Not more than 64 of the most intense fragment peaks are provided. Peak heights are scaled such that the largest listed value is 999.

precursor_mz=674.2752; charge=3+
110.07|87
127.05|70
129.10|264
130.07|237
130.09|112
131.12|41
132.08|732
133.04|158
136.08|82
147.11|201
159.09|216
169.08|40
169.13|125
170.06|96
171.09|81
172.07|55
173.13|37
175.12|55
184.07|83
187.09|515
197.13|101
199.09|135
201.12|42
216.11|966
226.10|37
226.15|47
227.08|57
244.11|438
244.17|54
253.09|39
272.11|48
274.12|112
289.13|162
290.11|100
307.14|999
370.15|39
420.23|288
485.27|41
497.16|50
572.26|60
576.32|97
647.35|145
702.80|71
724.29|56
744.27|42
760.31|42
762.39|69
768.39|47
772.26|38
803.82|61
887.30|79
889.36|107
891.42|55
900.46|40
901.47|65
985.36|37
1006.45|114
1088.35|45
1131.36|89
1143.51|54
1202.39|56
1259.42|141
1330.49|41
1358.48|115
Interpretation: GWGNSDC(+57.02)THDEDAGVIC(+57.02)K
Estimated confidence: 98%
Next best: none found
PTMs: carbamidomethylation on C7 and carbamidomethylation on C17
Calculated mass: 2019.8051 Da
Error: -0.7 ppm
Matched intensity: 59%
Cleavages seen: 13 of 17
Neutral mass: 2019.804 Da
Peaks accounted for: 110.07: H immonium; 129.10: y1-H2O; 130.09: y1-NH3; 133.04: C(cam) immonium; 147.11: y1; 159.09: W immonium; 172.07: int GN; 216.11: a2; 226.10: b2-H2O; 244.11: b2; 253.09: int HD; 274.12: int IC(+57.02); 289.13: y2-H2O; 290.11: y2-NH3; 307.14: y2; 420.23: y3; 497.16: int HDED; 572.26: y10^2; 576.32: y5; 647.35: y6; 702.80: y12^2; 760.31: y13^2; 762.39: y7; 803.82: y14^2; 889.36: y16^2; 891.42: y8; 1006.45: y9; 1143.51: y10

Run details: Sample conditions: run type: standard. Fragmentation method: HCD. These are synthetic peptides, not a digest.